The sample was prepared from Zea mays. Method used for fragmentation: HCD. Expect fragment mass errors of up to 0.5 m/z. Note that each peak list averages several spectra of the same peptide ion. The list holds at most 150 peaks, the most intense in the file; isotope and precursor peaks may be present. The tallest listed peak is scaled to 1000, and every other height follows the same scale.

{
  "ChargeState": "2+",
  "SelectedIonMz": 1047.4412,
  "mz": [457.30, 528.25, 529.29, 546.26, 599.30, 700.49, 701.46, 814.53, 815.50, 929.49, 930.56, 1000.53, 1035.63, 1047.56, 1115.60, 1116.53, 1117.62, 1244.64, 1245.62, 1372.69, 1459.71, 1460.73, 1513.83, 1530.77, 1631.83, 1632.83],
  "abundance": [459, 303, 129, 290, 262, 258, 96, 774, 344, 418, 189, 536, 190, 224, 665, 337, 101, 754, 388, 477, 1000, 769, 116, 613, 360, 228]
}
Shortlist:
1) EDSMTASQEDADNIMPSPR, 0.99
Modified residues: none
Formula: C82H132N24O36S2
Cleavages seen: 10 of 18
Order not fixed by the main ion series: E1-M4, I14-R19
Fragment ions:
700.49	y_6
814.53	y_7
929.49	y_8
1000.53	y_9
1115.60	y_10
1244.64	y_11
1372.69	y_12
1459.71	y_13
1530.77	y_14
1631.83	y_15
1513.83	y_14-17
546.26	b_5-18
701.46	y_6 iso1
815.50	y_7 iso1
930.56	y_8 iso1
1116.53	y_10 iso1
1245.62	y_11 iso1
1460.73	y_13 iso1
1632.83	y_15 iso1